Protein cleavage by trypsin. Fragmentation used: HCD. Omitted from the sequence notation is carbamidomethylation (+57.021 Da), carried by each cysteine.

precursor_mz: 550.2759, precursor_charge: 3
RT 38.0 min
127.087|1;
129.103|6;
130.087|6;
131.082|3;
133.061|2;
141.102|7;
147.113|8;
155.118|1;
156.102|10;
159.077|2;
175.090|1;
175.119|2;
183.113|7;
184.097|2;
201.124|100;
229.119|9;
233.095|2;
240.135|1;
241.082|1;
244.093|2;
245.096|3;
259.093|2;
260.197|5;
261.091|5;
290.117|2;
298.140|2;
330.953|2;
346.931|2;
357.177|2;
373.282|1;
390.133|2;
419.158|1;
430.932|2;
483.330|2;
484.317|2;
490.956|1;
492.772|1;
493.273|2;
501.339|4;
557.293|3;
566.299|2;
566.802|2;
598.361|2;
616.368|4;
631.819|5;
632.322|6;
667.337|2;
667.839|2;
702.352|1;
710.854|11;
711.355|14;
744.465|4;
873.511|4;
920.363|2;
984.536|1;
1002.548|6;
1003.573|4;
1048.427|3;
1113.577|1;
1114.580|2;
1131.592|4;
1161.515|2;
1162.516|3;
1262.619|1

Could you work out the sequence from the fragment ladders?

For precursor m/z 550.2759 and charge 3+: neutral mass 1647.806 Da.

y ions read from the C-terminal end; the starting point is water plus a proton (19.018):
y1 147.113: +128.095 = K
y2 260.197: +113.084 = L/I
y3 373.282: +113.085 = L/I
y4 501.339: +128.057 = Q
y5 616.368: +115.029 = D
y6 744.465: +128.097 = K
y7 873.511: +129.046 = E
y8 1002.548: +129.037 = E
y9 1131.592: +129.044 = E
Difference between MH+ and the last y ion: 517.22 = a gap that this step does not resolve

Partial sequence: <gap 517.22>EEEKDQLLK. I and L are not distinguished.

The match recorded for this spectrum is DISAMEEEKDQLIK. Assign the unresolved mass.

DISAM weighs 517.221, for the gap of 517.22.
Whole peptide: calculated 1647.803 Da, measured 1647.806.

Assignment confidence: 0.99
Fragment ions:
y1-H2O: 129.103
y1-NH3: 130.087
SA-CO internal: 131.082
y1: 147.113
SA internal: 159.077
a2: 201.124
b2: 229.119
ME-CO internal: 233.095
EE-H2O internal: 241.082
DQ internal: 244.093
EE internal: 259.093
y2: 260.197
ME internal: 261.091
SAM internal: 290.117
b3-H2O: 298.140
DQL internal: 357.177
y3: 373.282
MEE internal: 390.133
SAME internal: 419.158
y4-H2O: 483.330
y4-NH3: 484.317
y8-H2O(2+): 492.772
y4: 501.339
y9-H2O(2+): 557.293
y9(2+): 566.299
y9(2+)+i: 566.802
y5-H2O: 598.361
y5: 616.368
y10(2+): 631.819
y10(2+)+i: 632.322
y11(2+): 667.337
y11(2+)+i: 667.839
y12(2+): 710.854
y12(2+)+i: 711.355
y6: 744.465
y7: 873.511
y8-H2O: 984.536
y8: 1002.548
y9-H2O: 1113.577
y9-H2O+i: 1114.580
y9: 1131.592